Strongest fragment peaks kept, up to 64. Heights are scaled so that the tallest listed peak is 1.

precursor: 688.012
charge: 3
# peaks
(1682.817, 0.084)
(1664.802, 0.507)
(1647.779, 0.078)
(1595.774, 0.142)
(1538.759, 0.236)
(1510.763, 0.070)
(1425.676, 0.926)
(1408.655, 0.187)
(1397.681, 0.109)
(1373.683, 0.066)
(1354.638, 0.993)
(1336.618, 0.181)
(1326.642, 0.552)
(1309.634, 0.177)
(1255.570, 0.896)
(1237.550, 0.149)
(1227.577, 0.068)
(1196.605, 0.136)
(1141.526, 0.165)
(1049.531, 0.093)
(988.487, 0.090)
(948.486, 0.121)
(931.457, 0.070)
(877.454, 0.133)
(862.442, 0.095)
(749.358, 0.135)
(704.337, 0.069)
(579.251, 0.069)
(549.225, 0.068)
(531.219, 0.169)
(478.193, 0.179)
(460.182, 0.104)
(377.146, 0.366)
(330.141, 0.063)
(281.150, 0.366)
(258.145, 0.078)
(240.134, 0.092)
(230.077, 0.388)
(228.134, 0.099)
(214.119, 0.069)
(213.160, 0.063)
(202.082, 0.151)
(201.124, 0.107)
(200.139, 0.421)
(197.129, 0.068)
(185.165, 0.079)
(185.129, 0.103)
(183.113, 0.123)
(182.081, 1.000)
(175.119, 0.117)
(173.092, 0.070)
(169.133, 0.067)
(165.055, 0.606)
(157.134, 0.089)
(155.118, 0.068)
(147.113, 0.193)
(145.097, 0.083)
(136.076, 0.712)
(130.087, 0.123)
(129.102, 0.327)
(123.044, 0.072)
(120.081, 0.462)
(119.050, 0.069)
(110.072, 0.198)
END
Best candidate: NDFTAKPTHENVALGSVVY
How sure: near certain
Chemical formula: C92H140N24O30; Calculated mass: 2061.0167 Da; Cleavages seen: 13 of 18; Measured neutral mass: 2061.014 Da
Matched peaks: 110.072 [imm(H)], 120.081 [imm(F)], 136.076 [imm(Y)], 145.097 [int(TA-CO)], 157.134 [int(AL-CO)], 173.092 [int(TA)], 182.081 [y1], 185.129 [int(AL)], 200.139 [int(AK)], 202.082 [a2], 214.119 [int(NV)], 230.077 [b2], 240.134 [int(LGS-H2O)], 258.145 [int(LGS)], 281.150 [y2], 377.146 [b3], 460.182 [b4-H2O], 478.193 [b4], 531.219 [b5-H2O], 549.225 [b5], 579.251 [int(PTHEN)], 704.337 [b13-H2O²⁺], 1141.526 [b10], 1227.577 [a11], 1237.550 [b11-H2O], 1255.570 [b11], 1326.642 [a12], 1336.618 [b12-H2O], 1354.638 [b12], 1397.681 [a13], 1408.655 [b13-NH3], 1425.676 [b13], 1510.763 [a14], 1538.759 [b14], 1595.774 [b15], 1664.802 [b16-H2O], 1682.817 [b16]

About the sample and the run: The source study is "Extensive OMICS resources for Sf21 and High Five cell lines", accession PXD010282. Organisms in this study: Spodoptera frugiperda and Trichoplusia ni. Experimental condition: strain: Sf21; material: cells; extract: tryptic peptides, high pH reversed-phase prefractionated; method: MaxQuant Andromeda peak list, HCD FTMS. Digestion of the proteins employed trypsin. Note that fragments of known charge are reported as if singly charged.